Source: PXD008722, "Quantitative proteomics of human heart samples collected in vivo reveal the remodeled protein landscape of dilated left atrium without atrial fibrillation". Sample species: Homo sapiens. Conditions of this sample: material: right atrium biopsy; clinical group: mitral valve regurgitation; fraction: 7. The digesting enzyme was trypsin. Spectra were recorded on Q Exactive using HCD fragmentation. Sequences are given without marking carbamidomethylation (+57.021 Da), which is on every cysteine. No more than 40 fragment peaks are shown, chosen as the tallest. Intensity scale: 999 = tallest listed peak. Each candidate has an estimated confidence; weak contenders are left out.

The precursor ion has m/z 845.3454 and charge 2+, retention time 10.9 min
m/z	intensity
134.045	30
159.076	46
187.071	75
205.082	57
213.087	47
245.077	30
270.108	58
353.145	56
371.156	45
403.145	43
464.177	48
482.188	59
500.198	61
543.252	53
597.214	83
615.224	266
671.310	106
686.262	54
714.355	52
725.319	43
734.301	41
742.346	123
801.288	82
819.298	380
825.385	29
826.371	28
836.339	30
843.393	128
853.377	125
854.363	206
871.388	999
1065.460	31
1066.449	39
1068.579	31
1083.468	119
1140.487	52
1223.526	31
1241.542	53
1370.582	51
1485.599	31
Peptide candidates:
#1 QREEQAEPDGTEDAD [99%]
Formula: C65H100N20O33 | Theoretical neutral mass: 1688.6762 Da | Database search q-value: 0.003 | Protein match: Myosin-6 (MYH6, P13533) | Location: 369-383 | Protein's organism: Homo sapiens | Residues whose order the peaks leave open: Q1-E4, P8-D9
Ion assignments:
134.045	y1+
159.076	int. GT
187.071	y2-H2O+
205.082	y2+
213.087	int. PD
245.077	int. ED
270.108	int. PDG
371.156	int. PDGT
403.145	int. DGTE
500.198	int. PDGTE
543.252	b4+
615.224	int. PDGTED
671.310	b5+
714.355	a6+
725.319	b6-NH3+
734.301	b13-H2O++
742.346	b6+
801.288	y8-H2O+
819.298	y8+
836.339	prec-H2O++
843.393	a7+
853.377	b7-H2O+
854.363	b7-NH3+
871.388	b7+
1065.460	b9-H2O+
1066.449	b9-NH3+
1083.468	b9+
1140.487	b10+
1223.526	b11-H2O+
1241.542	b11+
1370.582	b12+
1485.599	b13+